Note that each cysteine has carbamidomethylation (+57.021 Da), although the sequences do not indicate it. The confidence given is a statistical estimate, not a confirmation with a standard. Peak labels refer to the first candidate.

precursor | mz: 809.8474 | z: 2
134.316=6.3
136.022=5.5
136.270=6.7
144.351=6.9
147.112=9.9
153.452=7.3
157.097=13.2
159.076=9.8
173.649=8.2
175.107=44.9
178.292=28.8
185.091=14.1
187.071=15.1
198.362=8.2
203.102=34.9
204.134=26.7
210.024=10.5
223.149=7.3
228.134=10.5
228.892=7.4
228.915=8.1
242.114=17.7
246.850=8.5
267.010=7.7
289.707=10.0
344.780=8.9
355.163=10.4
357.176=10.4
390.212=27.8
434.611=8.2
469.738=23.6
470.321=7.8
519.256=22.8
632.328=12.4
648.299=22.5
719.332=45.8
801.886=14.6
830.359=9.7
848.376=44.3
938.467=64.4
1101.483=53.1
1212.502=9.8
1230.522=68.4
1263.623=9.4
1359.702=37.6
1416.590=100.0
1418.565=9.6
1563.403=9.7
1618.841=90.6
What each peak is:
y(1) +K: 147.112
y(2) +G: 204.134
y(3) +W: 390.212
y(4) +E: 519.256
y(5) +E: 648.299
y(6) +A: 719.332
y(7) +E: 848.376
y(10) +N(-nh3)GV: 1101.483
y(11) +E: 1230.522
y(13) +GE: 1416.590
b(2) +TT: 203.102
y(7)-H2O: 830.359
b(2)-H2O: 185.091
b(3)-H2O: 242.114
a(2): 175.107
int. GV: 157.097
int. TG: 159.076
int. GE: 187.071
int. GVEA: 357.176
Sequence: TTGEEN(-nh3)GVEAEEWGK (70%)
Observed mass: 1617.680 Da

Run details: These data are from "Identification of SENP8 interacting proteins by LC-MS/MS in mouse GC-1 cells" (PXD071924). Sample origin: Mus musculus. Sample conditions: strain: GC-1 spermatogonial cell line; material: cell lysate; extract: anti-Flag immunoprecipitation, in-gel digest. Proteins were proteolysed with trypsin. The instrument used was Orbitrap Fusion Lumos. Fragments with a clear isotope pattern were recalculated as singly charged ions.